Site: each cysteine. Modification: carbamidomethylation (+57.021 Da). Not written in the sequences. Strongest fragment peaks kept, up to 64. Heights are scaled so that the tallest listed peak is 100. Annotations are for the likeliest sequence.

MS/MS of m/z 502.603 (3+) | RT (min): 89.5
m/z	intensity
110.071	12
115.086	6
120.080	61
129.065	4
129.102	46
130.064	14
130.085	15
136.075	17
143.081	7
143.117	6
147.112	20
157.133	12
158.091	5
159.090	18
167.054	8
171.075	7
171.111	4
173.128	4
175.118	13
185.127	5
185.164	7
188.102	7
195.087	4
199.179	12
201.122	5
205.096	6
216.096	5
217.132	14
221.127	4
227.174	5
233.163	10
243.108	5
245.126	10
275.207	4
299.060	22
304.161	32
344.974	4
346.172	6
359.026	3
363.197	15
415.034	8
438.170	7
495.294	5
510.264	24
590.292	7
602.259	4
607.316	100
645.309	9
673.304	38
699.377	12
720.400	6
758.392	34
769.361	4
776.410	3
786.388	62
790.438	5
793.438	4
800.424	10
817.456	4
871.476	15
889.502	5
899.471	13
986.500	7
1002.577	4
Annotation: y(1) 175.118 | y(3) 363.197 | y(4) 510.264 | y(5) 607.316 | y(5)++ 304.161 | y(6) 720.400 | b(6) 673.304 | b(7) 786.388 | b(8) 899.471 | y(3)-NH3 346.172 | y(5)-NH3 590.292 | b(7)-NH3 769.361 | a(2) 158.091 | a(6) 645.309 | a(7) 758.392 | a(8) 871.476 | int. AL-CO 157.133 | int. AL 185.127 | int. LL-CO 199.179 | int. PF-CO 217.132 | int. LL 227.174 | int. PF 245.126 | immonium F 120.080
Possible sequences:
1. NAREMALLPFTSR, probability 0.99
Chemical formula: C65H108N20O19S; Cleavages seen: 6 of 12; Neutral mass: 1504.787 Da

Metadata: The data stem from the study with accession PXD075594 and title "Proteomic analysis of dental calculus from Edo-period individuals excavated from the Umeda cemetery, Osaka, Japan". Sample details: organism: Homo sapiens; material: dental calculus (archaeological). Cleavage enzyme: trypsin. Fragmentation by HCD; spectra measured on Q Exactive Plus.